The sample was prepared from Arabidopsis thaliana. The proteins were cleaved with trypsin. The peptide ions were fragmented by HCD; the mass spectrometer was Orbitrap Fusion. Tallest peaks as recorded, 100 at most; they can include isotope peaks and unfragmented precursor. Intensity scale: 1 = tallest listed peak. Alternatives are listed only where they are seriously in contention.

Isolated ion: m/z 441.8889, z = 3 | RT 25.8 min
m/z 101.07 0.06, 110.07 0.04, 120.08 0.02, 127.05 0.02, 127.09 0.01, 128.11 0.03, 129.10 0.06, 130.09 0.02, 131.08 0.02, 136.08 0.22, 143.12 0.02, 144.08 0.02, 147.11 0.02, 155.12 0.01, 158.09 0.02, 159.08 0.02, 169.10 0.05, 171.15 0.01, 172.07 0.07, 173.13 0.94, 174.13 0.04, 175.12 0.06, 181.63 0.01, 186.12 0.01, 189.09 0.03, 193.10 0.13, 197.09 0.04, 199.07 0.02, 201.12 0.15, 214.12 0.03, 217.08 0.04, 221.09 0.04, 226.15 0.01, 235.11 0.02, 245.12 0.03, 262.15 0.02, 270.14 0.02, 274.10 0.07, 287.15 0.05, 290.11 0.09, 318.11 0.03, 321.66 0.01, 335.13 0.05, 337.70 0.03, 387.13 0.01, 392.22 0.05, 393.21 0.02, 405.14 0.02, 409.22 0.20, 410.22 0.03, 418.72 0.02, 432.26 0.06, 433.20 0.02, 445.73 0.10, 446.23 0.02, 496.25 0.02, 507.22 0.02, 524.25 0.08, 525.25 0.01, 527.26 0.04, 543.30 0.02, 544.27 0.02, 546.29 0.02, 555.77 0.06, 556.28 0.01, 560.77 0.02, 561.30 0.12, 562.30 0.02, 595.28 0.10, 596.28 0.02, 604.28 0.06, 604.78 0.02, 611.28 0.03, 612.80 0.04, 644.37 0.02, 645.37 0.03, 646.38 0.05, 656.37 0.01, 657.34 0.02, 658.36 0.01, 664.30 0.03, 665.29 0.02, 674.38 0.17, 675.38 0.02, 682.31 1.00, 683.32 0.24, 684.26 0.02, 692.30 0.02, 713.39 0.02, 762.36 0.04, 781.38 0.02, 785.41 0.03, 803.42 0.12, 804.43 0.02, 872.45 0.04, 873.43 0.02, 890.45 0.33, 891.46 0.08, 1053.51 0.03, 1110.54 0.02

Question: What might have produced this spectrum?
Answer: {"VNGYSEIEREK": 0.99}

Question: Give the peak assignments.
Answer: y(1)-H2O 129.10 | y(1)-NH3 130.09 | Y immonium 136.08 | y(1) 147.11 | a(2) 186.12 | b(2)-NH3 197.09 | b(2) 214.12 | int. NGY 335.13 | y(5)^2 337.70 | y(6)-H2O^2 393.21 | y(3) 432.26 | y(7)^2 445.73 | y(7)^2 13C 446.23 | y(8)^2 527.26 | y(4)-NH3 544.27 | y(9)^2 555.77 | y(9)^2 13C 556.28 | y(4) 561.30 | y(4) 13C 562.30 | y(10)-NH3^2 604.28 | y(10)-NH3^2 13C 604.78 | y(10)^2 612.80 | y(5)-H2O 656.37 | y(5) 674.38 | y(5) 13C 675.38 | y(6)-H2O 785.41 | y(6) 803.42 | y(6) 13C 804.43 | y(7)-H2O 872.45 | y(7)-NH3 873.43 | y(7) 890.45 | y(7) 13C 891.46 | y(8) 1053.51 | y(9) 1110.54
Probable co-eluting peptide: TVSADFSR/2 at m/z 441.72, with y(1) 175.12 | b(2) 201.12 | y(2) 262.15 | y(3) 409.22 | y(4) 524.25 | y(5) 595.28 | y(6) 682.31 | y(7) 781.38